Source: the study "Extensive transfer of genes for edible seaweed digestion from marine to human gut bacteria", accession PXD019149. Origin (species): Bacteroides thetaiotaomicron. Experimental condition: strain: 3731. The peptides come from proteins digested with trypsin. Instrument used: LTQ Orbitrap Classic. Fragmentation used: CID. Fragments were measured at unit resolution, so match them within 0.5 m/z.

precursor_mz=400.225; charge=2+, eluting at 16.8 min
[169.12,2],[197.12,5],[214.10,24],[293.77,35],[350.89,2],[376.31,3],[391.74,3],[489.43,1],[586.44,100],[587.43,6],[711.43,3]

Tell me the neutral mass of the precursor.
The value is 798.435 Da, the product of (m/z − 1.00728) and 2.

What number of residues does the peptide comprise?
It has 7 residues.

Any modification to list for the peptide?
No, nothing to report.

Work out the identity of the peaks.
- 376.31: y3 +SNR
- 489.43: y4 +I
- 586.44: y5 +P
- 293.77: y5++
- 214.10: b2 +VN
- 197.12: b2-NH3
- 587.43: y5 isotope

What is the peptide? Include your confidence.
VNPISNR (confident)

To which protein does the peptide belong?
Small ribosomal subunit protein uS3 (rpsC, Q8A482), residues 5 to 11.